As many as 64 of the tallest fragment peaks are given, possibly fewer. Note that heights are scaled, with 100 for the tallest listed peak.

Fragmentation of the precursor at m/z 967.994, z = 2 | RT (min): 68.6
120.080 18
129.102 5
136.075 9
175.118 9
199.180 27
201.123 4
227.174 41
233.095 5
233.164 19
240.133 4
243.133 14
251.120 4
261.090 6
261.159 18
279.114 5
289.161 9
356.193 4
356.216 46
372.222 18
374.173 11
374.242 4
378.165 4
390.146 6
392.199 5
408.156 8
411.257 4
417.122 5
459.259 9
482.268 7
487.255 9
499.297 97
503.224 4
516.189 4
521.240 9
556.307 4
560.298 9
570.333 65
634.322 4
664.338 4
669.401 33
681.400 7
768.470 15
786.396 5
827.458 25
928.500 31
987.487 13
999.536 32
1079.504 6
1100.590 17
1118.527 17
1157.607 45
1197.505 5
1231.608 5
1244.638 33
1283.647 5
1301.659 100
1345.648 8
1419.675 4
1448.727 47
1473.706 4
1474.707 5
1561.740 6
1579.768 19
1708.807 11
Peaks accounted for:
imm(F): 120.080
y1-18: 129.102
y2-17: 201.123
a2: 233.164
b2: 261.159
y4: 372.222
b3: 374.242
y6: 560.298
y9: 827.458
y10: 987.487
y11: 1118.527
y12: 1231.608
y13: 1345.648
y15: 1473.706
y15 M+1: 1474.707
Assignment: FILSGANIMC[+57.0215]PGLTSPGAK selected as M+1 [55%]; alternatively FILSGAN[+0.9840]IMC[+57.0215]PGLTSPGAK [20%]
A deamidated peptide is hard to tell from a heavier isotope of the unmodified one.
Precursor neutral mass: 1933.973 Da (M+1 peak)

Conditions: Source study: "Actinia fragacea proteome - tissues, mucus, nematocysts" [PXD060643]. The sample comes from Actinia fragacea. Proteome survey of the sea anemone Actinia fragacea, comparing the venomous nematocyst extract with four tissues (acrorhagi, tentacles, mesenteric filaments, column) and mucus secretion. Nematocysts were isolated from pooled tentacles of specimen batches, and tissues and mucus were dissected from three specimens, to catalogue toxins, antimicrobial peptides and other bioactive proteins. Sample conditions: material: nematocysts; extract: SDT buffer protein extract, trypsin digest. The peptides come from proteins digested with trypsin. Acquisition instrument: Q Exactive HF.